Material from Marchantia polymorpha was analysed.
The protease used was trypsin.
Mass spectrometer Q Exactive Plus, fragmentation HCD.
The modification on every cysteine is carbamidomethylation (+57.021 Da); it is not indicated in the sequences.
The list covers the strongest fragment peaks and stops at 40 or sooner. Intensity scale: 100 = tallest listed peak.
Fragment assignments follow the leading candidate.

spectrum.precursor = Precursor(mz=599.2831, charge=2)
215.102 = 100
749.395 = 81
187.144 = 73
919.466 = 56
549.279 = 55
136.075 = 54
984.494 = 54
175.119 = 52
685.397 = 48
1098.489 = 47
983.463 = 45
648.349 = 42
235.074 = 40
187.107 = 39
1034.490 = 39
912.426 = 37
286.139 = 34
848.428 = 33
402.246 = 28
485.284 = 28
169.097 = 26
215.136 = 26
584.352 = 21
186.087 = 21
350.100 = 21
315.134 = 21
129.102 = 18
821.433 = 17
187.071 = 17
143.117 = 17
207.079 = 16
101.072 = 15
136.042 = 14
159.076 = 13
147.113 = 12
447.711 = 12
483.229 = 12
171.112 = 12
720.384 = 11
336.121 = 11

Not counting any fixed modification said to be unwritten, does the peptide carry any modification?
Yes, it has dioxidation on M4 and oxidation on M7.

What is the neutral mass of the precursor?
1196.552 Da, from (m/z − 1.00728) × 2.

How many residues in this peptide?
Peptide length = 10 residues.

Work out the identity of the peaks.
175.119 is y1 +R; 402.246 is y3 +NI; 549.279 is y4 +M[+15.9949]; 648.349 is y5 +V; 749.395 is y6 +T; 912.426 is y7 +M[+31.9898]; 983.463 is y8 +A; 1098.489 is y9 +D; 215.102 is b2 +VD; 286.139 is b3 +A; 485.284 is y4-CH4SO; 584.352 is y5-CH4SO; 685.397 is y6-CH4SO; 848.428 is y7-CH4SO; 447.711 is y7-H2O(2+); 919.466 is y8-CH4SO; 483.229 is y8-H2O(2+); 1034.490 is y9-CH4SO; 187.107 is a2; 159.076 is internal DA-CO; 187.071 is internal DA; 207.079 is internal AM[+31.9898]-CO; 235.074 is internal AM[+31.9898]; 336.121 is internal AM[+31.9898]T; 350.100 is internal DAM[+31.9898]

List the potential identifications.
VDAM[+31.9898]TVM[+15.9949]NIR, good

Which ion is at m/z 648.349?
The ion y5 accounts for m/z 648.349: the last 5 residues (VMNIR), charge 1+.